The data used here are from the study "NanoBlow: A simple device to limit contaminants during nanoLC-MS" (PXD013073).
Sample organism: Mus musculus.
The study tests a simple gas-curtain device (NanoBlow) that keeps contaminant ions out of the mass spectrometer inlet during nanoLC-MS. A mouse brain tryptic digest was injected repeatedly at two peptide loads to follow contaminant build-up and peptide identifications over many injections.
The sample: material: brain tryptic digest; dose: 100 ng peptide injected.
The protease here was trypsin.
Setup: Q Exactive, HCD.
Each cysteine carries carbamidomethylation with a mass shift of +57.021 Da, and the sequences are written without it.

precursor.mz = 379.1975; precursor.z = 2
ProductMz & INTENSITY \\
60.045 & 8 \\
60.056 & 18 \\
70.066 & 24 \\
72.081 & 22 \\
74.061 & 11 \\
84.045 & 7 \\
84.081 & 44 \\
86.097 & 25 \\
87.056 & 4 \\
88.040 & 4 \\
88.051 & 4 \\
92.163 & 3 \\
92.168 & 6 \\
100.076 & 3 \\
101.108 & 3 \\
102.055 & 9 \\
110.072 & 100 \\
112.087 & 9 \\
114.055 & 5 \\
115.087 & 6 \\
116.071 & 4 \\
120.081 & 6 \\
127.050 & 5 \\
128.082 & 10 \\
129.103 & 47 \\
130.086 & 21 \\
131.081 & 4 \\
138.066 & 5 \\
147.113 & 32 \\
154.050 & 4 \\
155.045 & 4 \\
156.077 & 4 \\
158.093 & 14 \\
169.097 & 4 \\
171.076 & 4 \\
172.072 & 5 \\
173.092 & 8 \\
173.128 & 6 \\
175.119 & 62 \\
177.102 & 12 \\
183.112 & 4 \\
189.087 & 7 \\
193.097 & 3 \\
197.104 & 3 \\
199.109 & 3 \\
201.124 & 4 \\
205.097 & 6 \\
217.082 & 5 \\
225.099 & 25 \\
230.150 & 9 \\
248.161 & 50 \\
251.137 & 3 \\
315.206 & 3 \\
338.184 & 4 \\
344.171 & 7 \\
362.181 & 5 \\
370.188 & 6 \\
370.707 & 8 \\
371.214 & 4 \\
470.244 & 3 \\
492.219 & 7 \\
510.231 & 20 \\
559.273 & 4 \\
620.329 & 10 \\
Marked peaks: H immonium (110.072); y2 (248.161); y1-H2O (129.103); K-NH3 immonium (84.081); y1 (147.113); L/I immonium (86.097); b2 (225.099); y1-NH3 (130.086); b5 (510.231); T immonium (74.061); y6 (620.329); y2-H2O (230.150); S immonium (60.045); b5-H2O (492.219); precursor-H2O 2+ (370.188); D immonium (88.040); b3 (338.184); K immonium (101.108); a2 (197.104)
Potential peptides:
  HSIGDTK (99%)
Modified residues: none | Monoisotopic mass: 756.3766 Da | Explained intensity: 55% | Backbone bonds with an ion: 5 of 6 | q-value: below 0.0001 | Taxon: Mus musculus | Precursor neutral mass: 756.380 Da